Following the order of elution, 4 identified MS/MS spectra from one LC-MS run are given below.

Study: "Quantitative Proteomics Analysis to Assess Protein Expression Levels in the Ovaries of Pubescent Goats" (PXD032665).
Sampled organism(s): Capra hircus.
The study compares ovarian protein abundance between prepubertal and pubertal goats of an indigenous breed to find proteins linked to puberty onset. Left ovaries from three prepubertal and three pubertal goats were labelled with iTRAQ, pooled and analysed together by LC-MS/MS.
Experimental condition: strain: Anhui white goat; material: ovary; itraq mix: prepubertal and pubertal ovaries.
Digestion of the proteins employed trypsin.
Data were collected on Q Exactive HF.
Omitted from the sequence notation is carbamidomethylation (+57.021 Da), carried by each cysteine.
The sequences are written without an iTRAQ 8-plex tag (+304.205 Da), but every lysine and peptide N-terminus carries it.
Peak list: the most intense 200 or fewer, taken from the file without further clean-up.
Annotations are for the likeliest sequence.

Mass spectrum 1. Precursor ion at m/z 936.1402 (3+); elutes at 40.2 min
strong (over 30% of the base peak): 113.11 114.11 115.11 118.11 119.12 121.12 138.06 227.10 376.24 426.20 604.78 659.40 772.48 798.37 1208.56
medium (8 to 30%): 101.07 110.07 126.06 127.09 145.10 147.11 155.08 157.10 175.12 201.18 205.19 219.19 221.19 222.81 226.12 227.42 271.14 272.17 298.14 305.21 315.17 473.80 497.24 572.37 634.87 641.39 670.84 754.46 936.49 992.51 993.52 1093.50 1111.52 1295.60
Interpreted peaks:
Q immonium 101.07
reporter 113.11
reporter 114.11
reporter 115.11
reporter 118.11
reporter 119.12
reporter 121.12
y1 175.12
int(PE) 227.10
int(AQA) 271.14
int(PEA) 298.14
whole tag 305.21
int(AATA) 315.17
b1 376.24
int(PEAQ) 426.20
b3 572.37
y12²⁺ 604.78
b4-H2O 641.39
b4 659.40
b5-H2O 754.46
b5 772.48
y8 798.37
y11-H2O 1093.50
y11 1111.52
y12 1208.56
y13 1295.60
Candidate sequences:
#1 APVSIPEAQAATASPPTDGTSGYSAR | fairly high, 90%
Formula: C113[13C]7H192N33[15N]O43; Matched intensity: 73%; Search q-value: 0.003; Neutral mass: 2805.399 Da

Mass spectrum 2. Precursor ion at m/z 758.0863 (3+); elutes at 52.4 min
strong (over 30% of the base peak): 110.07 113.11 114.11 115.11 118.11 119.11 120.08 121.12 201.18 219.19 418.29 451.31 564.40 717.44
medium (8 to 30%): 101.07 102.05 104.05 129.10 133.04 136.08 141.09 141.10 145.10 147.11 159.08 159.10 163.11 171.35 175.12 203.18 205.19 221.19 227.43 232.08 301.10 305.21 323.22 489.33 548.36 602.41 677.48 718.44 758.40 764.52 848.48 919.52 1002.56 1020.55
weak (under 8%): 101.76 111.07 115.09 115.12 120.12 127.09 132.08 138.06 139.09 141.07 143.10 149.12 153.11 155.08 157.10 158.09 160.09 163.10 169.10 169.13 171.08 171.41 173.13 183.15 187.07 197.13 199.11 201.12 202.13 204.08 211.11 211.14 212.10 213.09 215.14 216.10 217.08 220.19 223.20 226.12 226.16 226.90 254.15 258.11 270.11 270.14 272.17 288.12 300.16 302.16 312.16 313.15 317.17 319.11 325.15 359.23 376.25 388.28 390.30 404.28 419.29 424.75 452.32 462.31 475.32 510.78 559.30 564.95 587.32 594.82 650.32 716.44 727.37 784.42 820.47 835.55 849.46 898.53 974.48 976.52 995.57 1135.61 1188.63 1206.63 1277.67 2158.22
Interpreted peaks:
M immonium 104.05
reporter 113.11
reporter 114.11
reporter 115.11
reporter 115.12
reporter 118.11
reporter 119.11
reporter 120.12
reporter 121.12
C(cam) immonium 133.04
int(N[Deamidated]AA) 258.11
int(ATN[Deamidated]-H2O) 270.11
int(ATN[Deamidated]) 288.12
int(ALD) 300.16
int(CAS-H2O) 301.10
whole tag 305.21
int(CAS) 319.11
a1 390.30
b1 418.29
y1 451.31
y1 isotope 452.32
b2 489.33
y2 564.40
b3 602.41
y3 677.48
b4 717.44
b4 isotope 718.44
y4 764.52
y5 835.55
b5 848.48
b6 919.52
y6 995.57
b7-H2O 1002.56
b9 1206.63
b10 1277.67
Candidate sequences:
#1 LALDMATN[Deamidated]AACASLLK | high, 98%
Formula: C84[13C]14H170N24[15N]2O30S2; Matched intensity: 53%; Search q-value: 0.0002; Neutral mass: 2271.237 Da

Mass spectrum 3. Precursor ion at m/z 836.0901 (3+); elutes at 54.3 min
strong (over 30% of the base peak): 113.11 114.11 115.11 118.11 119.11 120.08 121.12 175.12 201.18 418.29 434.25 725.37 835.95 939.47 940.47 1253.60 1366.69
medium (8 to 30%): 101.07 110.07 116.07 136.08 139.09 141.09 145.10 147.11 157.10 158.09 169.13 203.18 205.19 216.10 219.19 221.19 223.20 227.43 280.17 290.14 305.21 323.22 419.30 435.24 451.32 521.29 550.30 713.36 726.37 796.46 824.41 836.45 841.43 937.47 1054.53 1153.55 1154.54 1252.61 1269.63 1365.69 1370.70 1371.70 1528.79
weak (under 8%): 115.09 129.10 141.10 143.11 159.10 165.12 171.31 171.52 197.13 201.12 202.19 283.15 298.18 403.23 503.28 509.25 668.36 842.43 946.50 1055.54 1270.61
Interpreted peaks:
Q immonium 101.07
reporter 113.11
reporter 114.11
reporter 115.11
reporter 118.11
reporter 119.11
reporter 121.12
Y immonium 136.08
y1-NH3 158.09
y1 175.12
int(PVT-H2O) 280.17
y2 290.14
int(PVT) 298.18
y3 403.23
b1 434.25
b2-H2O 503.28
b2 521.29
y4 550.30
b3 668.36
y5 713.36
b4 725.37
b4 isotope 726.37
y6 841.43
y6 isotope 842.43
b6 939.47
b6 isotope 940.47
y8 1054.53
y10-NH3 1252.61
y10-NH3 isotope 1253.60
y10 1269.63
y11 1370.70
y11 isotope 1371.70
Candidate sequences:
#1 ESFGVDPVTSQNVQYFLDR as its M+1 isotope | high, 99%
Formula: C105[13C]7H169N28[15N]O36; Matched intensity: 59%; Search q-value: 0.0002; Neutral mass: 2505.248 Da (M+1 peak)

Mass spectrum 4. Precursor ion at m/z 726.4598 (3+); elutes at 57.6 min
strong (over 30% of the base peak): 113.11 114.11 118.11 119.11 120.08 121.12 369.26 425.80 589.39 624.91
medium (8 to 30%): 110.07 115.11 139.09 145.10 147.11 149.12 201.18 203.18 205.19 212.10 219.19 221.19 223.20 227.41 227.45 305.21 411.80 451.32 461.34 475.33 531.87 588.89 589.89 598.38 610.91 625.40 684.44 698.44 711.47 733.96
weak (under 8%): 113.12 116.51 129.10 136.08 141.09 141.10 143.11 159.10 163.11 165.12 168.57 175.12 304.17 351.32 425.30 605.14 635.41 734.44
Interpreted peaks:
reporter 113.11
reporter 113.12
reporter 114.11
reporter 115.11
reporter 118.11
reporter 119.11
reporter 121.12
b1²⁺ 369.26
b2²⁺ 425.80
y1 451.32
b3²⁺ 475.33
b4²⁺ 531.87
b5²⁺ 589.39
b5²⁺ isotope 589.89
y2 598.38
b6²⁺ 624.91
b6²⁺ isotope 625.40
b7²⁺ 698.44
y3 711.47
b8²⁺ 733.96
Candidate sequences:
#1 KLVLN[Deamidated]AFALFK | high, 98%
Formula: C84[13C]21H173N22[15N]3O23; Matched intensity: 64%; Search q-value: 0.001; Neutral mass: 2176.358 Da